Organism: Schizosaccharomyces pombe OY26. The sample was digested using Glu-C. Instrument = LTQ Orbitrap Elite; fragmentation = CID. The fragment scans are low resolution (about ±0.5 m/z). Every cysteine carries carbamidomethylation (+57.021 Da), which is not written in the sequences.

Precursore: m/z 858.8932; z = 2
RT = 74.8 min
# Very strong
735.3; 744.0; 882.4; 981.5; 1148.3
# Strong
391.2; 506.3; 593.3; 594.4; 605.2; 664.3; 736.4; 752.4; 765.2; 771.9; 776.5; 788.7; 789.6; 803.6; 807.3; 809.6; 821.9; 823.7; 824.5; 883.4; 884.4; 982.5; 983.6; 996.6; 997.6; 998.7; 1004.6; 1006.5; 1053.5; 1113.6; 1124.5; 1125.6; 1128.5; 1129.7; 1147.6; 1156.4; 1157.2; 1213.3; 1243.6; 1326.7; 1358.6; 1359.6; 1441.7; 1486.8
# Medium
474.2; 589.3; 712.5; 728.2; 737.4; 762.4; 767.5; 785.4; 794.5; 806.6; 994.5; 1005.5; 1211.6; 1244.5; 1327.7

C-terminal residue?
Glutamate, E.

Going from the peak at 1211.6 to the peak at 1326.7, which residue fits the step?
A gap of 115.1 fits aspartate (D), residue mass 115.0.

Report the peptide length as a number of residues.
Number of residues: 15.

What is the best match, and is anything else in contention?
VMKDDFVFAASDDKE
Probability correct: 0.99

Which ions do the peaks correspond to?
ion	m/z
y3	391.2
b4	474.2
y4	506.3
b5	589.3
y5	593.3
y5 iso1	594.4
y6	664.3
y7	735.3
y13++	744.0
b14++	785.4
y14++	809.6
y8	882.4
y8 iso1	883.4
y9	981.5
b9	1053.5
b10	1124.5
b10 iso1	1125.6
y10	1128.5
y10 iso1	1129.7
b11	1211.6
y11	1243.6
y11 iso1	1244.5
b12	1326.7
b12 iso1	1327.7
y12	1358.6
y12 iso1	1359.6
b13	1441.7
y13	1486.8

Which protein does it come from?
Putative protein disulfide-isomerase C1F5.02 (SPAC1F5.02, Q10057), residues 170 to 184.

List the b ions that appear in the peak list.
b4, b5, b9, b10, b11, b12, b13 and b14.

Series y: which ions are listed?
y3, y4, y5, y6, y7, y8, y9, y10, y11, y12, y13 and y14.